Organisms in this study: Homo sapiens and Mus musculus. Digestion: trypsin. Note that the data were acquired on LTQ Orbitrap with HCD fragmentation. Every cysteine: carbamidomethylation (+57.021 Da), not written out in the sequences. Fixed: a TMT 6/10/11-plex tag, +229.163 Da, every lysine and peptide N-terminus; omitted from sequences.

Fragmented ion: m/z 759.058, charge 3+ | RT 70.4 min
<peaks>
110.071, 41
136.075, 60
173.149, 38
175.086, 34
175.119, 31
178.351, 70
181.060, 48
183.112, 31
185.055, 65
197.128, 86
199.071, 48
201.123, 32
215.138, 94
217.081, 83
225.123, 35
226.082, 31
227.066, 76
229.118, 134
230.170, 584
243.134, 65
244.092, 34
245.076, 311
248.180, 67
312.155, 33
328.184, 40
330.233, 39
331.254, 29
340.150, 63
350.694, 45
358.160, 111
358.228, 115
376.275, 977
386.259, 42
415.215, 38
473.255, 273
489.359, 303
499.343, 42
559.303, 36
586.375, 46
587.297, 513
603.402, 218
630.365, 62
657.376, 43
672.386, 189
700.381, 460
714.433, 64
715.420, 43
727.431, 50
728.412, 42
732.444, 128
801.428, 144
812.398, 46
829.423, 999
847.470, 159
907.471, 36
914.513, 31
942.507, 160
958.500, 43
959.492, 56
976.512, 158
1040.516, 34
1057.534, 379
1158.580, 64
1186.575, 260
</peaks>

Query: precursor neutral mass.
Applying (m/z − 1.00728) × 3 yields 2274.152 Da.

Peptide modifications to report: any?
No, nothing to report.

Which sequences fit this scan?
QDNLEIDEIEDENIK, 99%

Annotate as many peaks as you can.
376.275 [y1] | 489.359 [y2] | 603.402 [y3] | 732.444 [y4] | 847.470 [y5] | 976.512 [y6] | 358.228 [b1] | 473.255 [b2] | 587.297 [b3] | 700.381 [b4] | 829.423 [b5] | 942.507 [b6] | 1057.534 [b7] | 1186.575 [b8] | 586.375 [y3-NH3] | 714.433 [y4-H2O] | 715.420 [y4-NH3] | 958.500 [y6-H2O] | 812.398 [b5-NH3] | 1040.516 [b7-NH3] | 330.233 [a1] | 559.303 [a3] | 672.386 [a4] | 801.428 [a5] | 914.513 [a6] | 1158.580 [a8] | 201.123 [int ID-CO] | 215.138 [int LE-CO] | 217.081 [int DE-CO] | 225.123 [int LE-H2O] | 226.082 [int EN-H2O] | 227.066 [int DE-H2O] | 229.118 [int ID] | 243.134 [int LE] | 244.092 [int EN] | 245.076 [int DE] | 340.150 [int EID-H2O] | 358.160 [int EID] | 230.170 [cleaved tag]